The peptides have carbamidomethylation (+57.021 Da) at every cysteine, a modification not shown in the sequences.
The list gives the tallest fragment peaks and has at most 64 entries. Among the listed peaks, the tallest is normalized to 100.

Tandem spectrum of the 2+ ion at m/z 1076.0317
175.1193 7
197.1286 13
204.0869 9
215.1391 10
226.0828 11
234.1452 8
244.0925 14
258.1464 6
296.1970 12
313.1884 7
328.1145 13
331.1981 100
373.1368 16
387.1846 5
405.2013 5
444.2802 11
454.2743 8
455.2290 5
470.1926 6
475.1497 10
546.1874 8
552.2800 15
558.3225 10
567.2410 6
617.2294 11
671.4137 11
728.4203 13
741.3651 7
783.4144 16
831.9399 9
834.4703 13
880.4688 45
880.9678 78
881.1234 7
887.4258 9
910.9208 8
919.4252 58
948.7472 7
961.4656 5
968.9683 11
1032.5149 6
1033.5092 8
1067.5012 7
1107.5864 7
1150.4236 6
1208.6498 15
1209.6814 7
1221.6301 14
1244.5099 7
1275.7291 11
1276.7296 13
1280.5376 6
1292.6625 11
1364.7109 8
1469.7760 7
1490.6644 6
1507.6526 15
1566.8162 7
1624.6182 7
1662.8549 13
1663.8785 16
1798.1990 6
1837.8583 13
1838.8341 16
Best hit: LTVPDDM[+15.9949]AANCIYLNIPSK
How sure: high
PTMs: oxidation on M7
Theoretical neutral mass: 2150.0388 Da
Precursor mass error: +4.7 ppm
Bond coverage: 11 of 18
From protein: N(G),N(G)-dimethylarginine dimethylaminohydrolase 1 (Ddah1, Q9CWS0)
Organism: Mus musculus
Precursor neutral mass: 2150.049 Da
Ion assignments: 197.1286: b2-H2O, 215.1391: b2, 234.1452: y2, 296.1970: b3-H2O, 313.1884: y3-H2O, 328.1145: int PDD, 331.1981: y3, 444.2802: y4, 475.1497: int PDDM[+15.9949], 546.1874: int PDDM[+15.9949]A, 558.3225: y5, 671.4137: y6, 834.4703: y7, 887.4258: y16-CH4SO^2, 910.9208: y16-NH3^2, 919.4252: y16^2, 968.9683: y17^2, 1067.5012: prec-NH3^2, 1107.5864: y9, 1221.6301: y10, 1292.6625: y11, 1837.8583: y16

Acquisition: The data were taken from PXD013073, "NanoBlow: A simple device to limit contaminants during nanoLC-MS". Organism(s): Mus musculus. Recorded for this sample: material: brain tryptic digest; dose: 100 ng peptide injected. Proteins were digested with trypsin. Instrument used: Q Exactive. Fragmentation used: HCD.